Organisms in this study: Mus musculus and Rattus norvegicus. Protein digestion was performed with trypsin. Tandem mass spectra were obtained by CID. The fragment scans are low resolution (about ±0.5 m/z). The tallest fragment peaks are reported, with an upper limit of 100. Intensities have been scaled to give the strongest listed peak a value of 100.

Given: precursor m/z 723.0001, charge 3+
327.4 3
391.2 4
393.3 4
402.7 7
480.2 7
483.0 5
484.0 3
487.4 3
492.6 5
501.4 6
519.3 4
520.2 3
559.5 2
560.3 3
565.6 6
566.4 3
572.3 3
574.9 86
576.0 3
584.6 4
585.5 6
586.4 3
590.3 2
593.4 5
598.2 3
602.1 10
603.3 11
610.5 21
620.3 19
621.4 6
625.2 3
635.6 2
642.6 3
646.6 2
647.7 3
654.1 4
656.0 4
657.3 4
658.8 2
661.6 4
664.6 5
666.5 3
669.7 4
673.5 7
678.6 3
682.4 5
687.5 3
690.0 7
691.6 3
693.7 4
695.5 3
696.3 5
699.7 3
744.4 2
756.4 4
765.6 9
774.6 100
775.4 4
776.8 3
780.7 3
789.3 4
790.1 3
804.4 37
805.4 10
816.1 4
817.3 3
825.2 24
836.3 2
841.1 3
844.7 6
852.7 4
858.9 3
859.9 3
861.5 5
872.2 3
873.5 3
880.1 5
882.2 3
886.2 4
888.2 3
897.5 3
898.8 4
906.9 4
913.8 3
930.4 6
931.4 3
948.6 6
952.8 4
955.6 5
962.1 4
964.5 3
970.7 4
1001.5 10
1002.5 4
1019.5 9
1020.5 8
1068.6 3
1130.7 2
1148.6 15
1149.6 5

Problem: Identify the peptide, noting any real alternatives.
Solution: LNYQTPGSSAPSC(cam)PNISSMR
Match confidence: 99%
Alternatives: nothing close

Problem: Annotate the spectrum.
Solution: 391.2 b3 | 393.3 y3 | 480.2 y4 | 519.3 b4 | 574.9 y10(2+) | 603.3 b5-NH3 | 610.5 y11(2+) | 620.3 b5 | 621.4 b5 isotope | 765.6 y15-H2O(2+) | 774.6 y15(2+) | 804.4 y7 | 805.4 y7 isotope | 825.2 y16(2+) | 861.5 b8 | 948.6 b9 | 964.5 y8 | 1001.5 b10-H2O | 1002.5 b10-H2O isotope | 1019.5 b10 | 1148.6 y10 | 1149.6 y10 isotope